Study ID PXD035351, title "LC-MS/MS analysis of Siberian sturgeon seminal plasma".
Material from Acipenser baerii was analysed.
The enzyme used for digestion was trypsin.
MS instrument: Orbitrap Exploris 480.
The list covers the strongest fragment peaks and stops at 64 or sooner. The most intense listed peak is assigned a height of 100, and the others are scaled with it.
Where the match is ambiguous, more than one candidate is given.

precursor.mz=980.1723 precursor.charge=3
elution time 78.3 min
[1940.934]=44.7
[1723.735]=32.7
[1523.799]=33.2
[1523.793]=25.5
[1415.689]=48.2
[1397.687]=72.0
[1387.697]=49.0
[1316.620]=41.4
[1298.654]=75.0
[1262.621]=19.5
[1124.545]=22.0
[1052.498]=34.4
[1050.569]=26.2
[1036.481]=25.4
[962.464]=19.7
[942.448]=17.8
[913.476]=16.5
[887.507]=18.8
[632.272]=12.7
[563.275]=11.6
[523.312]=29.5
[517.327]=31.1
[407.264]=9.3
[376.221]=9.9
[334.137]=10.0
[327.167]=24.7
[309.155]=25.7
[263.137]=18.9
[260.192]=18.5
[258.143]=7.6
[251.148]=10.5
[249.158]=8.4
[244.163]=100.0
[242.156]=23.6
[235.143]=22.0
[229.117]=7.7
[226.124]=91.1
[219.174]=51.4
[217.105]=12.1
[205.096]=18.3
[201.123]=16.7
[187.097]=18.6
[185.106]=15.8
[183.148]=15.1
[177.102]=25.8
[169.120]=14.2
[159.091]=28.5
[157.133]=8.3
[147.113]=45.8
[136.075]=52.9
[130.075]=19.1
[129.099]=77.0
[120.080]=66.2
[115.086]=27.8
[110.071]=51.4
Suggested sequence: VYITWLHSDNSVPQTFYTTTNLIPK - fairly confident
PTMs: none | Share of listed intensity explained: 46% | Bonds covered: 9 of 24 | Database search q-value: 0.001 | Order not fixed by the main ion series: V1-Y2, T4-H7, S8-S11, P13-F16, T18-I23
Identified fragments: y1 = 147.11; y2 = 244.16; y8 = 887.51; y9 = 1050.57; y13 = 1523.80; b2 = 263.14; b3 = 376.22; b7 = 913.48; b11 = 1316.62; b12 = 1415.69; b12-18 = 1397.69; b24-18^2+ = 1387.70; a2 = 235.14; int. LH = 251.15; int. PQT-18 = 309.16; int. PQT = 327.17; immonium H = 110.07; immonium F = 120.08; immonium Y = 136.08; immonium W = 159.09